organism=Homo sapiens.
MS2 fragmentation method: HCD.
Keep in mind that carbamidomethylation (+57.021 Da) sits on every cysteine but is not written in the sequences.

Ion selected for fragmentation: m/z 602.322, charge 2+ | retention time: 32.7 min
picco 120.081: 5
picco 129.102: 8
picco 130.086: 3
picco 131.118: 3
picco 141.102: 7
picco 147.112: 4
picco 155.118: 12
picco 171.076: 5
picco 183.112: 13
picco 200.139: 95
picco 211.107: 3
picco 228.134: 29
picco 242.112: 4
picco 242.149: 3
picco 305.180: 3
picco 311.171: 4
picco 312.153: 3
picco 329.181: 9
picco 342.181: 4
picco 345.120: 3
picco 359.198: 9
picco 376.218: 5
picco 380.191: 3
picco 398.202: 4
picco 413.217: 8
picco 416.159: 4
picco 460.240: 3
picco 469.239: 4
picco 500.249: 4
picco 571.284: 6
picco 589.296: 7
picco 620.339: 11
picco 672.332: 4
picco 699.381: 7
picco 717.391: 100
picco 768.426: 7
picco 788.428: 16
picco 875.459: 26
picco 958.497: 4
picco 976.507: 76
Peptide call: NITSAPPFASAK (99%)
Mods: none
Formula: C54H86N14O17
Calculated mass: 1202.6295 Da
Explained intensity: 85%
Protein match: Nuclear pore complex protein Nup50 (NUP50, Q9UKX7)
Location: 93-104
Organism: Homo sapiens
Order taken from the database: N1-I2, P7-F8, S10-A11
Ion assignments: y1+ +K = 147.112, y3+ +SA = 305.180, y4+ +A = 376.218, y6+ +PF = 620.339, y7+ +P = 717.391, y7++ = 359.198, y8+ +A = 788.428, y9+ +S = 875.459, y10+ +T = 976.507, b2+ +NI = 228.134, b3+ +T = 329.181, y1-H2O+ = 129.102, y1-NH3+ = 130.086, y7-H2O+ = 699.381, y10-H2O+ = 958.497, b2-NH3+ = 211.107, b3-H2O+ = 311.171, b3-NH3+ = 312.153, b4-H2O+ = 398.202, b5-H2O+ = 469.239, a2+ = 200.139, PPF internal = 342.181, APPF internal = 413.217, PPFAS internal = 500.249, PPFASA internal = 571.284, Imm-F = 120.081